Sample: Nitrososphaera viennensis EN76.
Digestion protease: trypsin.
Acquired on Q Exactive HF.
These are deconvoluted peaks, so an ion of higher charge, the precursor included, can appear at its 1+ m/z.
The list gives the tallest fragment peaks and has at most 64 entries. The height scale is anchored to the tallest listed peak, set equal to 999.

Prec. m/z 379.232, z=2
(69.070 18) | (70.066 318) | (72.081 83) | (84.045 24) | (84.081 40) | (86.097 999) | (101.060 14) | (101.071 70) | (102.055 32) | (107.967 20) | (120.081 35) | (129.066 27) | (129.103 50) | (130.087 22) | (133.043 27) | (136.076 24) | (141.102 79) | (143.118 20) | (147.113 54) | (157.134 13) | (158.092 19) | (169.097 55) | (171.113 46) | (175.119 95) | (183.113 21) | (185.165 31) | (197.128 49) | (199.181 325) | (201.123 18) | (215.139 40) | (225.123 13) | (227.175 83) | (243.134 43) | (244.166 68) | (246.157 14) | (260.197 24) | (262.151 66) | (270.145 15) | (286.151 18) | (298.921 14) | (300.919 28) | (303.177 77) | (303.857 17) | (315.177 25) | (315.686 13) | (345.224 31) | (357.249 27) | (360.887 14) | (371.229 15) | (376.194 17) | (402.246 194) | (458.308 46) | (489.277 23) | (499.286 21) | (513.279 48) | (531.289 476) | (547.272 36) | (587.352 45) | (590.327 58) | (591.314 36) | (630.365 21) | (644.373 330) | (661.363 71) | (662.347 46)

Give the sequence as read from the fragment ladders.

The precursor m/z of 379.232 at charge 2+ translates to a neutral mass of 756.449 Da.

y series (read from the C-terminus; start 19.018, water plus a proton):
y1 175.119: +156.101 = R
y2 246.157: +71.038 = A
y3 303.177: +57.020 = G
y4 402.246: +99.069 = V
y5 531.289: +129.043 = E
y6 644.373: +113.084 = L/I
From the last y ion to the intact peptide (MH+): 113.08 = L/I

The match is LLEVGAR (calculated mass 756.449 Da). The masses do not tell L from I, so that choice is not read from the ladders.

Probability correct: 99%
Peaks accounted for:
72.081  immonium V
84.045  immonium E-H2O
86.097  immonium L/I
101.071  internal GA-CO
102.055  immonium E
129.066  internal GA
158.092  y1-NH3
175.119  y1
199.181  a2
215.139  internal LE-CO
225.123  internal LE-H2O
227.175  b2
243.134  internal LE
246.157  y2
286.151  y3-NH3
303.177  y3
402.246  y4
513.279  y5-H2O
531.289  y5
644.373  y6